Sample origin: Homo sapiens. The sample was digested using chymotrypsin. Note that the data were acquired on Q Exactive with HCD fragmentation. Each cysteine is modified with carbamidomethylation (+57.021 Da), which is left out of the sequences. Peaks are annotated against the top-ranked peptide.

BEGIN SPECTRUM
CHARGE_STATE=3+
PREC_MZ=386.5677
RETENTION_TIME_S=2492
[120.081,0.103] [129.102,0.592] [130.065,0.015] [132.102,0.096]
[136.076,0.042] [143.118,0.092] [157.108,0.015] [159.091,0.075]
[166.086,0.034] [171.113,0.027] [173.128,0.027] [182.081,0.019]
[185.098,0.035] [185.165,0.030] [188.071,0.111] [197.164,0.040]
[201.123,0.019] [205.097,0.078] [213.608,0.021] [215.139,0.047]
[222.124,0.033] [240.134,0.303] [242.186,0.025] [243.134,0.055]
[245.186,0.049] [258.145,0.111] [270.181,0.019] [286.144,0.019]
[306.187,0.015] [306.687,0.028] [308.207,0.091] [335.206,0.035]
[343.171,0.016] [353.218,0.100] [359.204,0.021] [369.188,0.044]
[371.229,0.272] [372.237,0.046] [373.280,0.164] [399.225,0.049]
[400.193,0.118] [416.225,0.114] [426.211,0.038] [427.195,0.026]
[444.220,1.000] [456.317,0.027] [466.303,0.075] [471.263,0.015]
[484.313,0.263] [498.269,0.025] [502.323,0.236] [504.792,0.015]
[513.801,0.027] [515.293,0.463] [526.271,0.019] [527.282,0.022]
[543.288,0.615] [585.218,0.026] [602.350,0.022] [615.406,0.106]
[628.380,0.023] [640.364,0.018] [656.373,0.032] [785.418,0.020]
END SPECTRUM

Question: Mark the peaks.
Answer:
132.102 → y1 +L
245.186 → y2 +L
373.280 → y3 +K
502.323 → y4 +E
615.406 → y5 +I
308.207 → y5++
444.220 → b4
543.288 → b5 +V
656.373 → b6 +I
785.418 → b7 +E
513.801 → b9++ +KL
484.313 → y4-H2O
369.188 → b3-H2O
185.098 → b3-H2O++
426.211 → b4-H2O
427.195 → b4-NH3
213.608 → b4-H2O++
504.792 → b9-H2O++
359.204 → a3
416.225 → a4
515.293 → a5
628.380 → a6
215.139 → int IE-CO
240.134 → int EK-H2O
242.186 → int KL
243.134 → int IE
258.145 → int EK
270.181 → int GVI
353.218 → int IEK-H2O
371.229 → int IEK
399.225 → int GVIE

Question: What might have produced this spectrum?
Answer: RETGVIEKLL
Estimated confidence: 0.99
Alternatives: -

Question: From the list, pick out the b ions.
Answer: b4, b5, b6, b7 and b9.